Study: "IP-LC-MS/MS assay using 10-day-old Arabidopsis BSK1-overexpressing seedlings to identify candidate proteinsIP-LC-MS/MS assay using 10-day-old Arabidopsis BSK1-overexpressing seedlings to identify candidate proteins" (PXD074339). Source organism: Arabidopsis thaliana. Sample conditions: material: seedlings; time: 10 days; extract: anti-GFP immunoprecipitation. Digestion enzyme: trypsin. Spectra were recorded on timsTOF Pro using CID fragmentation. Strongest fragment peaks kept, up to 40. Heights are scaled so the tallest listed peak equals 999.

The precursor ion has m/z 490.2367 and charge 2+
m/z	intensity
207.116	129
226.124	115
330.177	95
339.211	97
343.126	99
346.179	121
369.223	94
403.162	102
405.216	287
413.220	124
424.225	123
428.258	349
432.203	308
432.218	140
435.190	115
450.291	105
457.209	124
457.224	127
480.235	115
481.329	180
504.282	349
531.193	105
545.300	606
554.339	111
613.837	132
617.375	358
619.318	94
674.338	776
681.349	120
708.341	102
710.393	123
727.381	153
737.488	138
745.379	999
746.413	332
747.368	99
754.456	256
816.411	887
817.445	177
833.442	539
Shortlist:
1. YAAELC[Carbamidomethyl]PR (very strong)
Molecular formula: C42H66N12O13S; Calculated monoisotopic mass: 978.4593 Da; Mass error: -0.5 ppm; Explained intensity: 41%; Bonds covered: 5 of 7; Neutral mass: 978.459 Da
Annotated peaks: {"a2": 207.116, "y3": 432.203, "b4": 435.190, "y4": 545.300, "y5": 674.338, "y6": 745.379, "y7": 816.411}